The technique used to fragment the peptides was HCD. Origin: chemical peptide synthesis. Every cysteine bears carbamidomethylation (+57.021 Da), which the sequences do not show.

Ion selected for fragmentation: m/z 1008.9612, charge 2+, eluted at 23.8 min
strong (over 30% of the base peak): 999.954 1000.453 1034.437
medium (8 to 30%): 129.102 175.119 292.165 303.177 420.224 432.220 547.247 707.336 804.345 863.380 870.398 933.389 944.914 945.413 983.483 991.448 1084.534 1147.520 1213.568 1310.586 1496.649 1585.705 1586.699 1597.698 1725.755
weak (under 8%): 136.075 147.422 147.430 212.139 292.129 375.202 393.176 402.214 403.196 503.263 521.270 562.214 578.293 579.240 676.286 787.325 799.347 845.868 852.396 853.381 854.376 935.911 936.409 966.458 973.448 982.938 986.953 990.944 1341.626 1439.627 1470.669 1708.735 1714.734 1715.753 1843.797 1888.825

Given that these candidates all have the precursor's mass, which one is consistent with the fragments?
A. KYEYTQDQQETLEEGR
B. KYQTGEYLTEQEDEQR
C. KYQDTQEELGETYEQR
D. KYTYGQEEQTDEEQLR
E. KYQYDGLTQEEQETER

B
Matched b and y ion counts: 6 for A, 31 for B, 13 for C, 8 for D and 9 for E.

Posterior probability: 99%
Fragment ions: {"imm(Y)": 136.075, "y(1)": 175.119, "int(YQ)": 292.129, "b(2)": 292.165, "y(2)": 303.177, "int(YQT)": 393.176, "b(3)-H2O": 402.214, "b(3)-NH3": 403.196, "b(3)": 420.224, "y(3)": 432.220, "b(4)-H2O": 503.263, "b(4)": 521.270, "y(4)": 547.247, "b(5)": 578.293, "y(5)": 676.286, "b(6)": 707.336, "y(6)-NH3": 787.325, "y(13)^2+": 799.347, "y(6)": 804.345, "y(14)-H2O^2+": 854.376, "y(14)^2+": 863.380, "b(7)": 870.398, "y(7)": 933.389, "y(15)-H2O^2+": 935.911, "y(15)-H2O^2+ M+1": 936.409, "y(15)^2+": 944.914, "y(15)^2+ M+1": 945.413, "b(8)-NH3": 966.458, "b(8)": 983.483, "prec-H2O^2+": 999.954, "prec-NH3^2+": 1000.453, "y(8)": 1034.437, "b(9)": 1084.534, "y(9)": 1147.520, "b(10)": 1213.568, "y(10)": 1310.586, "b(11)": 1341.626, "y(11)": 1439.627, "b(12)": 1470.669, "y(12)": 1496.649, "b(13)": 1585.705, "b(13) M+1": 1586.699, "y(13)": 1597.698, "y(14)-NH3": 1708.735, "b(14)": 1714.734, "y(14)": 1725.755, "y(15)": 1888.825}